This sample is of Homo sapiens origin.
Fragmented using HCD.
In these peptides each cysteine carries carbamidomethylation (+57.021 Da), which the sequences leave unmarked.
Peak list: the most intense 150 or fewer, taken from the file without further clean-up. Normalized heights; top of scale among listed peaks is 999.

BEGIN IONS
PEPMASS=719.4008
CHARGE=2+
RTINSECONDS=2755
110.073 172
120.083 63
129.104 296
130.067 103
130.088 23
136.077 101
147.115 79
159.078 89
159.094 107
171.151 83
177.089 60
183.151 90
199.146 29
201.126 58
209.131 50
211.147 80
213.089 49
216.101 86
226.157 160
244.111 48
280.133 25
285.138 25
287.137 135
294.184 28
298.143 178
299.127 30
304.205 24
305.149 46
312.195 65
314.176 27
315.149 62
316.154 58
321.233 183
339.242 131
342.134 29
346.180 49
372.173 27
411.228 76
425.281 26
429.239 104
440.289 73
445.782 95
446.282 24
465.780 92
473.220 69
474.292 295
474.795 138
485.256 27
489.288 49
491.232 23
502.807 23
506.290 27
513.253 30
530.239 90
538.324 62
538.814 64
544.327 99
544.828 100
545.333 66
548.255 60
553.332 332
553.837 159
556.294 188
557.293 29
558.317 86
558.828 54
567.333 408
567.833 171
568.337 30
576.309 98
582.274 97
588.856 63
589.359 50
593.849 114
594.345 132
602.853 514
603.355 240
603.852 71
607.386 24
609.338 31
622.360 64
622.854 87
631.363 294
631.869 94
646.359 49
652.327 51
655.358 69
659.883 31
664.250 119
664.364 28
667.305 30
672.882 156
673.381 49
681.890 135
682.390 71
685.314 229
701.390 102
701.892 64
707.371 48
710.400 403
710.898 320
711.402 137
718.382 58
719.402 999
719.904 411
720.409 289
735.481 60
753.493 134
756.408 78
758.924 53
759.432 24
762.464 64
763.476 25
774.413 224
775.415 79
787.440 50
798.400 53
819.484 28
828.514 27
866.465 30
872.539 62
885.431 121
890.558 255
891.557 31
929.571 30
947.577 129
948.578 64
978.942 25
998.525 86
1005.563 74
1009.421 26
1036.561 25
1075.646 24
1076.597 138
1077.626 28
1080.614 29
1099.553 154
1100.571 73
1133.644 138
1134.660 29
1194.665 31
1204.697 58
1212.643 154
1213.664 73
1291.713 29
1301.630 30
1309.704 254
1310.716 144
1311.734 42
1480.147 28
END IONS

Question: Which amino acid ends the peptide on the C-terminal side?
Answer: That is glycine (G).

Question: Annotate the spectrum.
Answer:
177.089 y2 +TG
305.149 y4 +AG
491.232 y5 +W
548.255 y6 +G
685.314 y7 +H
798.400 y8 +L
885.431 y9 +S
998.525 y10 +L
1099.553 y11 +T
1212.643 y12 +L
1309.704 y13 +P
655.358 y13++
226.157 b2 +KP
339.242 b3 +L
440.289 b4 +T
753.493 b7 +LSL
890.558 b8 +H
445.782 b8++
947.577 b9 +G
474.292 b9++
1133.644 b10 +W
567.333 b10++
1204.697 b11 +A
602.853 b11++
631.363 b12++ +G
681.890 b13++ +T
159.078 y2-H2O
216.101 y3-H2O
287.137 y4-H2O
473.220 y5-H2O
530.239 y6-H2O
667.305 y7-H2O
646.359 y13-H2O++
209.131 b2-NH3
321.233 b3-H2O
735.481 b7-H2O
872.539 b8-H2O
929.571 b9-H2O
465.780 b9-NH3++
558.828 b10-NH3++
593.849 b11-H2O++
594.345 b11-NH3++
622.360 b12-H2O++
622.854 b12-NH3++
672.882 b13-H2O++
710.400 precursor-H2O++
719.402 precursor++
183.151 int(PL-CO)
201.126 int(LS)
211.147 int(PL)
244.111 int(GW)
294.184 int(PLT-H2O)
312.195 int(PLT)
315.149 int(GWA)
372.173 int(GWAG)
425.281 int(PLTL)
110.073 immonium H
159.094 immonium W
446.282 b8++ 13C
474.795 b9++ 13C
567.833 b10++ 13C
568.337 b10++ 13C2
603.355 b11++ 13C
603.852 b11++ 13C2
631.869 b12++ 13C
673.381 b13-H2O++ 13C
682.390 b13++ 13C
710.898 precursor-H2O++ 13C
711.402 precursor-H2O++ 13C2
719.904 precursor++ 13C
720.409 precursor++ 13C2
891.557 b8 13C
948.578 b9 13C
1310.716 y13 13C

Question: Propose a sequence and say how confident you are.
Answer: KPLTLSLHGWAGTG
Match probability: 99%